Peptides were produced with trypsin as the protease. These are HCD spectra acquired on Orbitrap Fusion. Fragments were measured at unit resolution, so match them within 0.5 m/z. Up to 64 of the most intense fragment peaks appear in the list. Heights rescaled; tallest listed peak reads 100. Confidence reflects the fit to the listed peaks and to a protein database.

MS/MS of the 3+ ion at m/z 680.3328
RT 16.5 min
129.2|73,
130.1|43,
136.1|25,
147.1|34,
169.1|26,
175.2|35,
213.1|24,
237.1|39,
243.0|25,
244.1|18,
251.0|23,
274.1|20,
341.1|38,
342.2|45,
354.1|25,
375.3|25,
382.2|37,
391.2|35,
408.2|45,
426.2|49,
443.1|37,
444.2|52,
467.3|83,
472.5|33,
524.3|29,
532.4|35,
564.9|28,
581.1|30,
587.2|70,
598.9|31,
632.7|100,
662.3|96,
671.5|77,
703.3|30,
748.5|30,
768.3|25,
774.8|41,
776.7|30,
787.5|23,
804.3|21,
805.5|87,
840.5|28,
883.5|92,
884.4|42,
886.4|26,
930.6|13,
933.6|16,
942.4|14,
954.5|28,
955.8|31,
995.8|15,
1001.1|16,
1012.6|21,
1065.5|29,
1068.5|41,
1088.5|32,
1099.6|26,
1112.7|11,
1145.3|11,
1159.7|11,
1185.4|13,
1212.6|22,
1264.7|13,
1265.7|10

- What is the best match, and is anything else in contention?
  1. QDDAGGGSSPVGGAPAKPDISR (high, 99%)

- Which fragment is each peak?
  y1: 175.2
y3: 375.3
y5: 587.2
y8: 883.5
y9: 954.5
y11: 1068.5
y13: 1264.7
y13²⁺: 632.7
y16²⁺: 748.5
y17²⁺: 776.7
y18²⁺: 805.5
y21²⁺: 955.8
y8+i: 884.4
y13+i: 1265.7

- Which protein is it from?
  Vasodilator-stimulated phosphoprotein (vasp.L, Q6GQB0), residues 238 to 259; it is shared, with other genes numbering 1.

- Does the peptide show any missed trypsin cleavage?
  None present.

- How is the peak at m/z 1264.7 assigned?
  The peak at m/z 1264.7 is y13: the last 13 residues (PVGGAPAKPDISR), charge 1+.